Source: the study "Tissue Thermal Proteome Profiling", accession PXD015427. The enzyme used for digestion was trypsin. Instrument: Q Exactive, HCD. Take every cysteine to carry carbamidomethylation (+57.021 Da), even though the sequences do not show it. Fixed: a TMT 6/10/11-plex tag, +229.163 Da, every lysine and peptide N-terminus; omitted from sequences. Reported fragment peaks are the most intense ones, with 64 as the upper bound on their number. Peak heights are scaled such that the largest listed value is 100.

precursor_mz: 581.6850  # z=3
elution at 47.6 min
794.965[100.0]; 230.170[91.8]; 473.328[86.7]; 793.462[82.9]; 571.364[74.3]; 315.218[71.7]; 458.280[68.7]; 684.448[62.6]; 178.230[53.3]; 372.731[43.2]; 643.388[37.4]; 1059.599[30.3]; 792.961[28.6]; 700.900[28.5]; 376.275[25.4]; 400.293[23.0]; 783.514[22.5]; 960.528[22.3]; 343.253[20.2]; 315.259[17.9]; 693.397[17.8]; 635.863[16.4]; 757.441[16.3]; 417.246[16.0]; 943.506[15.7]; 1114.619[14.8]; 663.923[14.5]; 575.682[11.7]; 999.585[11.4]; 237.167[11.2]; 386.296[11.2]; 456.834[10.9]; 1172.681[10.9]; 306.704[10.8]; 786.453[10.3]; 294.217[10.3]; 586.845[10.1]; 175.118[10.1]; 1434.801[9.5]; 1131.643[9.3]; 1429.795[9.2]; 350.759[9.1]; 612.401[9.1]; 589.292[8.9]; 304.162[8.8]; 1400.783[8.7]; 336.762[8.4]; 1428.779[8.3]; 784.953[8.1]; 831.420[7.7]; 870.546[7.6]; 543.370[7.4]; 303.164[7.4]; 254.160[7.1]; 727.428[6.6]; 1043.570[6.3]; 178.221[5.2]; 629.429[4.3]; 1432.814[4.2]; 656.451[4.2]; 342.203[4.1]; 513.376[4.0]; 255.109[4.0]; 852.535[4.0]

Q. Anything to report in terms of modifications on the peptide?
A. No, none to report.

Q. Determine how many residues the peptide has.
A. 11 amino acid residues.

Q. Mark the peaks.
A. 230.170 cleaved tag, 237.167 y2++, 254.160 RP internal, 306.704 y3-NH3++, 315.218 y3++, 315.259 a1, 342.203 DLI internal, 343.253 b1, 372.731 y4++, 376.275 y1, 458.280 b2, 473.328 y2, 543.370 a3, 571.364 b3, 575.682 precursor-H2O+++, 586.845 y8++, 612.401 y3-NH3, 629.429 y3, 635.863 b9++, 643.388 y9++, 656.451 a4, 684.448 b4, 700.900 y10++, 727.428 y4-NH3, 783.514 b5, 852.535 b6-H2O, 870.546 b6, 943.506 y6-NH3, 960.528 y6, 999.585 b7, 1059.599 y7, 1114.619 b8, 1172.681 y8, 1400.783 y10

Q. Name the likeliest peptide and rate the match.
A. IDLIVSEDRPK
ID confidence: 99%